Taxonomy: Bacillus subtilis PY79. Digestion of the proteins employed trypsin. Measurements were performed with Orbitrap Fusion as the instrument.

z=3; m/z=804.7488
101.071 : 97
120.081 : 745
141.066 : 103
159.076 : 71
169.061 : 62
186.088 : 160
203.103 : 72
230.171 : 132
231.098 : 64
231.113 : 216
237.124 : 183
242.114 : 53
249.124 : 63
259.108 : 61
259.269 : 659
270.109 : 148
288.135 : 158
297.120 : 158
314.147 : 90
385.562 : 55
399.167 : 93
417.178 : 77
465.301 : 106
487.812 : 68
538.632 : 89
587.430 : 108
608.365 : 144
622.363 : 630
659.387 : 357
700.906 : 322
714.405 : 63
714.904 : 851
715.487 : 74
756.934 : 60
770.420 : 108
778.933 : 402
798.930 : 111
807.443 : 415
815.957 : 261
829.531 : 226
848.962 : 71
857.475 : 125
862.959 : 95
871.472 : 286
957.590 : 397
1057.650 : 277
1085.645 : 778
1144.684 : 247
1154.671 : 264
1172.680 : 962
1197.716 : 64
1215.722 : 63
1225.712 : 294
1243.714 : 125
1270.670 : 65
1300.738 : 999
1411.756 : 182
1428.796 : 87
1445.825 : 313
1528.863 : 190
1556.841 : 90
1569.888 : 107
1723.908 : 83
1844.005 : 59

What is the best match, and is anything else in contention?
[TMT6plex]-K[TMT6plex]QNQQSAGQQGQFGTEFA (very high)

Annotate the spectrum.
237.124	y2+
587.430	b1+
715.487	b2+
829.531	b3+
957.590	b4+
1085.645	b5+
1172.680	b6+
1243.714	b7+
622.363	b7++
1300.738	b8+
1428.796	b9+
714.904	b9++
778.933	b10++
807.443	b11++
871.472	b12++
1154.671	b6-H2O+
1225.712	b7-H2O+
770.420	b10-NH3++
798.930	b11-NH3++
862.959	b12-NH3++
1057.650	a5+
1144.684	a6+
1215.722	a7+
141.066	internal SA-H2O
159.076	internal SA
186.088	internal GQ
203.103	internal TE-CO
231.098	internal TE
314.147	internal GQQ
101.071	immonium Q
120.081	immonium F
230.171	intact tag

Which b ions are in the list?
b1, b2, b3, b4, b5, b6, b7, b8, b9, b10, b11 and b12.

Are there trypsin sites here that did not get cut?
The chain stayed uncut after K1, which makes 1.

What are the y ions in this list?
y2.

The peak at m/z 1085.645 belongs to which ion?
The ion b5+ accounts for m/z 1085.645: the first 5 residues (KQNQQ), charge 1+.